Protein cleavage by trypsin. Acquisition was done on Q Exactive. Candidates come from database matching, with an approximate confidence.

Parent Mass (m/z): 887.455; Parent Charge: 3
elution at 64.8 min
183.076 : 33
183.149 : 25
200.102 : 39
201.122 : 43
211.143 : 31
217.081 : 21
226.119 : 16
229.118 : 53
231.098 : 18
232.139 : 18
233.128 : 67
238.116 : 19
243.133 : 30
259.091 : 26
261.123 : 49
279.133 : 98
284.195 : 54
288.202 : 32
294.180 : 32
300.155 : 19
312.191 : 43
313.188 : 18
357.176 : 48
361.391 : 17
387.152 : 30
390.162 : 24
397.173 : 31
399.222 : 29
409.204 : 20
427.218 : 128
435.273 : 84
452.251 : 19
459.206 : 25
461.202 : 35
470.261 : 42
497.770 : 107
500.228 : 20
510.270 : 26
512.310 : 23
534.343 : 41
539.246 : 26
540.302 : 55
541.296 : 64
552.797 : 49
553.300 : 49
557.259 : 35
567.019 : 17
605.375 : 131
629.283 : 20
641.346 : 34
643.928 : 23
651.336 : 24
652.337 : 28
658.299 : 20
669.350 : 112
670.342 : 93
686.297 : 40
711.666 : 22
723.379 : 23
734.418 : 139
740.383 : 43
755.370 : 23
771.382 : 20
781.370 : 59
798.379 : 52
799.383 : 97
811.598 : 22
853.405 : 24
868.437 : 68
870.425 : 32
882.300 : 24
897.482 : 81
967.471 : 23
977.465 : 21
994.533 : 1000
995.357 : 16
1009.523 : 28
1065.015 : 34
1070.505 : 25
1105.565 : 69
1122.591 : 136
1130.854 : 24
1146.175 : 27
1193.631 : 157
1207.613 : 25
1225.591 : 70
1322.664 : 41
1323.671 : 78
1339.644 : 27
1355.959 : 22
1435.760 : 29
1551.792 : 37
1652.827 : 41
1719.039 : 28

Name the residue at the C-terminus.
Arginine, i.e. R.

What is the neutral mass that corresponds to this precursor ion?
From (m/z − 1.00728) × 3 we get 2659.343 Da.

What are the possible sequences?
GLLDAAEEPLTDLEAQPYEAVFLR
Reliability: very strong, 99%

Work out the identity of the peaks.
ion	m/z
y2 +LR	288.202
y3 +F	435.273
y4 +V	534.343
y5 +A	605.375
y6 +E	734.418
y7 +Y	897.482
y8 +P	994.533
y8++	497.770
y9 +Q	1122.591
y10 +A	1193.631
y11 +E	1322.664
y12 +L	1435.760
b3 +GLL	284.195
b4 +D	399.222
b5 +A	470.261
b6 +A	541.296
b7 +E	670.342
b8 +E	799.383
b10 +PL	1009.523
b12 +TD	1225.591
y9-NH3	1105.565
y9-H2O++	552.797
b5-H2O	452.251
b7-H2O	652.337
b8-H2O	781.370
a8	771.382
internal PL-CO	183.149
internal AQ	200.102
internal LD-CO	201.122
internal PL	211.143
internal TD	217.081
internal QP	226.119
internal LD	229.118
internal EE-CO	231.098
internal PY-CO	233.128
internal LE	243.133
internal EE	259.091
internal PY	261.123
internal PLT-H2O	294.180
internal LDA	300.155
internal PLT	312.191
internal DAAE	387.152
internal PYE	390.162
internal PLTD	427.218
internal TDLE	459.206
internal PYEA	461.202
internal PLTDL	540.302
y9-H2O++ iso1	553.300

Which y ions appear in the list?
y2, y3, y4, y5, y6, y7, y8, y9, y10, y11 and y12.